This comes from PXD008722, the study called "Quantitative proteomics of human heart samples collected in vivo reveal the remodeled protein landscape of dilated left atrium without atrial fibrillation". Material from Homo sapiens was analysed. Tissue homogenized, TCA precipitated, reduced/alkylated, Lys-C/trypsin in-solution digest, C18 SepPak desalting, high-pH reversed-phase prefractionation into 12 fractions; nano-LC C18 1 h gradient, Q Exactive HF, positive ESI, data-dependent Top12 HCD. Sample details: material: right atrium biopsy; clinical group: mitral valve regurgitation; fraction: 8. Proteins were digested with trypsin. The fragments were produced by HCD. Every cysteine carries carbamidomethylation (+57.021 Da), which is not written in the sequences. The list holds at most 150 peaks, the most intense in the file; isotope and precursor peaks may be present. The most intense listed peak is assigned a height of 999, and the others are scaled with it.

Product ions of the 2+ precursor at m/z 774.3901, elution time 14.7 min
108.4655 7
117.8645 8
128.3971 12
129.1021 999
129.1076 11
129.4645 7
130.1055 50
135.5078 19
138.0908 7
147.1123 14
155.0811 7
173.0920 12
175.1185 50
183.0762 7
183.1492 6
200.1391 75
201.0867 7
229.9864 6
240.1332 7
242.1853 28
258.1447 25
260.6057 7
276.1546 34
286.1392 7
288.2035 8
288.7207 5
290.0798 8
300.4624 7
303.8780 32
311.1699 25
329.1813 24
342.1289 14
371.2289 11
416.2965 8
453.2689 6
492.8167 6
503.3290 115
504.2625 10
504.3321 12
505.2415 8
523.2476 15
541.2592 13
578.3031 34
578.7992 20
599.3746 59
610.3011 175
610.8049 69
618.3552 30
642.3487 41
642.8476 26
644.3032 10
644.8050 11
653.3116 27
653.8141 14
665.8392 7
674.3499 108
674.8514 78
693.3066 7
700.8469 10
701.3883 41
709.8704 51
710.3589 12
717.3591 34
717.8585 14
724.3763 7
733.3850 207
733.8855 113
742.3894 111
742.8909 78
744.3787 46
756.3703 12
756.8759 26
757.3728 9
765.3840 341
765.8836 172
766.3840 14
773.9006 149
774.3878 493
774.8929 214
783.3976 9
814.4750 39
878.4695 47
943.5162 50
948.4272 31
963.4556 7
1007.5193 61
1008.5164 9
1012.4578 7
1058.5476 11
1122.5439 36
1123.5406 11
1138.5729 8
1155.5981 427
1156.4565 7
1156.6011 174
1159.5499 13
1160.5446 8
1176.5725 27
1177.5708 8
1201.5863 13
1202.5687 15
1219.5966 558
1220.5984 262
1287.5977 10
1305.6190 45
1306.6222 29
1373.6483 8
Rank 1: EAKPDELM[Oxidation]DSKLR
Chance of being right: 99%
Mods: oxidation on M8 | Chemical formula: C64H110N18O24S | Mass error: -0.3 ppm | Explained intensity: 61% | Protein: Vesicle-associated membrane protein-associated protein A (VAPA, Q9P0L0) | Residues: 115-127
Matched peaks: 175.1185 is y1+ +R | 288.2035 is y2+ +L | 416.2965 is y3+ +K | 503.3290 is y4+ +S | 618.3552 is y5+ +D | 765.3840 is y6+ +M[Oxidation] | 878.4695 is y7+ +L | 1007.5193 is y8+ +E | 504.2625 is y8++ | 1122.5439 is y9+ +D | 1219.5966 is y10+ +P | 610.3011 is y10++ | 674.3499 is y11++ +K | 709.8704 is y12++ +A | 201.0867 is b2+ +EA | 329.1813 is b3+ +K | 541.2592 is b5+ +PD | 1373.6483 is b12+ | 701.3883 is y6-CH4SO+ | 814.4750 is y7-CH4SO+ | 943.5162 is y8-CH4SO+ | 1058.5476 is y9-CH4SO+ | 1155.5981 is y10-CH4SO+ | 1201.5863 is y10-H2O+ | 1202.5687 is y10-NH3+ | 578.3031 is y10-CH4SO++ | 642.3487 is y11-CH4SO++ | 665.8392 is y11-NH3++ | 183.0762 is b2-H2O+ | 311.1699 is b3-H2O+ | 523.2476 is b5-H2O+ | 173.0920 is a2+ | 742.3894 is precursor-CH4SO++ | 774.3878 is precursor++ | 342.1289 is int. PDE | 504.3321 is y4+ isotope | 578.7992 is y10-CH4SO++ isotope | 610.8049 is y10++ isotope | 642.8476 is y11-CH4SO++ isotope | 674.8514 is y11++ isotope | 742.8909 is precursor-CH4SO++ isotope | 766.3840 is y6+ isotope | 774.8929 is precursor++ isotope | 1008.5164 is y8+ isotope | 1123.5406 is y9+ isotope | 1156.6011 is y10-CH4SO+ isotope | 1220.5984 is y10+ isotope